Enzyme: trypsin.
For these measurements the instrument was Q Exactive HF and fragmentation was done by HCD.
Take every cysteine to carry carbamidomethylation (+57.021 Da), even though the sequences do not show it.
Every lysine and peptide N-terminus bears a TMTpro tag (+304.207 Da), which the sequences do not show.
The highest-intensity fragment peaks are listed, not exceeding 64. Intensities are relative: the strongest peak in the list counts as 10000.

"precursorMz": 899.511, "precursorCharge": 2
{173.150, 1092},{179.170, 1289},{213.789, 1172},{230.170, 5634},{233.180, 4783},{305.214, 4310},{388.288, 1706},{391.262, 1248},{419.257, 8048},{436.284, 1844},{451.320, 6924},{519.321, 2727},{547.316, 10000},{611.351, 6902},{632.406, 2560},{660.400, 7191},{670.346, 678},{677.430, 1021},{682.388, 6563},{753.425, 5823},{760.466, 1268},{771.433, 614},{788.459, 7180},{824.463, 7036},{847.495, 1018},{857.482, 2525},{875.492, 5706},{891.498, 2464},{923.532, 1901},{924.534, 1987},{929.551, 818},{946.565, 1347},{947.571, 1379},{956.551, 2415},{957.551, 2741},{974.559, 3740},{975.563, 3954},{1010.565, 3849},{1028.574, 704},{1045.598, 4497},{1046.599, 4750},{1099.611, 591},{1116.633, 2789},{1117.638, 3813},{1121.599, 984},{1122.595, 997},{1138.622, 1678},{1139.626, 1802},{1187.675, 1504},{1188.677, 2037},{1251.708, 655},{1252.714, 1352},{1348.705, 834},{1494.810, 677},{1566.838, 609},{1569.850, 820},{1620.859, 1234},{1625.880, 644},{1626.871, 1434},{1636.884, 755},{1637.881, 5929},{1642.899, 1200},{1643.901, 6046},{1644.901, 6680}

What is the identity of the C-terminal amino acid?
That is lysine (K).

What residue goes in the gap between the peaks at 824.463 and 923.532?
A gap of 99.069 fits valine (V), residue mass 99.068.

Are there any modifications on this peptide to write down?
No, nothing to report.

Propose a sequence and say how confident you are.
NQLQSVAAACK
Assignment confidence: 0.99
Other contenders: nothing close

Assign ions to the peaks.
451.320 y1
611.351 y2
682.388 y3
753.425 y4
824.463 y5
923.532 y6
1010.565 y7
1138.622 y8
1251.708 y9
419.257 b1
547.316 b2
660.400 b3
788.459 b4
875.492 b5
974.559 b6
1045.598 b7
1116.633 b8
1187.675 b9
1121.599 y8-NH3
771.433 b4-NH3
857.482 b5-H2O
956.551 b6-H2O
1028.574 b7-NH3
1099.611 b8-NH3
391.262 a1
519.321 a2
632.406 a3
760.466 a4
847.495 a5
946.565 a6
305.214 tag ion
924.534 y6 M+1
947.571 a6 M+1
957.551 b6-H2O M+1
975.563 b6 M+1
1046.599 b7 M+1
1117.638 b8 M+1
1122.595 y8-NH3 M+1
1139.626 y8 M+1
1188.677 b9 M+1

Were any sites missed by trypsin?
No.

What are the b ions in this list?
b1, b2, b3, b4, b5, b6, b7, b8 and b9.

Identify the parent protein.
E3 ubiquitin-protein ligase UBR4 (UBR4, Q5T4S7), residues 95 to 105.

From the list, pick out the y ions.
y1, y2, y3, y4, y5, y6, y7, y8 and y9.